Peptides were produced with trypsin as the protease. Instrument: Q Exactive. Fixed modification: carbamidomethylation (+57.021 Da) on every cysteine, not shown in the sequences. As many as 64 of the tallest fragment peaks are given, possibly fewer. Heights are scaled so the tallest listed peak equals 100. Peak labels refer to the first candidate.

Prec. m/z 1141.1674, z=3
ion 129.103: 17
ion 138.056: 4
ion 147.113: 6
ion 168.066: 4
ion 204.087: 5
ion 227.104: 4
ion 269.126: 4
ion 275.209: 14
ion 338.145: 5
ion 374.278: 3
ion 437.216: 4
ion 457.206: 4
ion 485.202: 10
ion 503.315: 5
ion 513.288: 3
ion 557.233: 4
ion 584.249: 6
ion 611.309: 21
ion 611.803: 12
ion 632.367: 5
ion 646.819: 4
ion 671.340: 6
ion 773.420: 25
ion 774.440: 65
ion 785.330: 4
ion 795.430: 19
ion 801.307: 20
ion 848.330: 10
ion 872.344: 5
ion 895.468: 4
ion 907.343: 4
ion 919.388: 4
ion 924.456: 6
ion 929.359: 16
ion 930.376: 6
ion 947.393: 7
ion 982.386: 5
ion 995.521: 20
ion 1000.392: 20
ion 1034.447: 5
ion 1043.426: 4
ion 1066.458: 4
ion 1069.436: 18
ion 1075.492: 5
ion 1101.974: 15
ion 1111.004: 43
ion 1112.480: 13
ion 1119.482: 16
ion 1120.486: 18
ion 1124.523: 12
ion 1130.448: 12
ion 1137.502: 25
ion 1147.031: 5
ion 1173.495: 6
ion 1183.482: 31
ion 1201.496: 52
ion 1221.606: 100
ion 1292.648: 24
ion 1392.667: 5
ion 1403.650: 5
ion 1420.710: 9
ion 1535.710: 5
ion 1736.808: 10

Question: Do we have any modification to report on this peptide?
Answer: Yes, this peptide carries oxidation on M5.

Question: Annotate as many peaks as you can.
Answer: y1-H2O+ (129.103), y1+ (147.113), internal PE (227.104), internal PGGG (269.126), y2+ (275.209), y3+ (374.278), b4+ (437.216), internal PGGGSE (485.202), y4+ (503.315), b5+ (584.249), y10++ (611.309), y5+ (632.367), y11++ (646.819), b8+ (785.330), y6+ (795.430), b9+ (872.344), y7+ (924.456), y8+ (995.521), b12+ (1043.426), b13-CH4SO+ (1066.458), y22-H2O++ (1101.974), y22++ (1111.004), b13+ (1130.448), y23-H2O++ (1137.502), a14+ (1173.495), b14-H2O+ (1183.482), b14+ (1201.496), y10+ (1221.606), y11+ (1292.648), y12-NH3+ (1403.650), y12+ (1420.710), y13+ (1535.710), y16+ (1736.808)

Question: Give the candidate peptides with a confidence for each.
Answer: IGEHM(+15.99)SGGSGGGSAPGGGSEGGSDQAPEAEYEEVKK 99%

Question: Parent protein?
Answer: Heat shock 70 kDa protein 10, mitochondrial (HSP70-10, Q9LDZ0), residues 647 to 682 (shared; other genes: 6).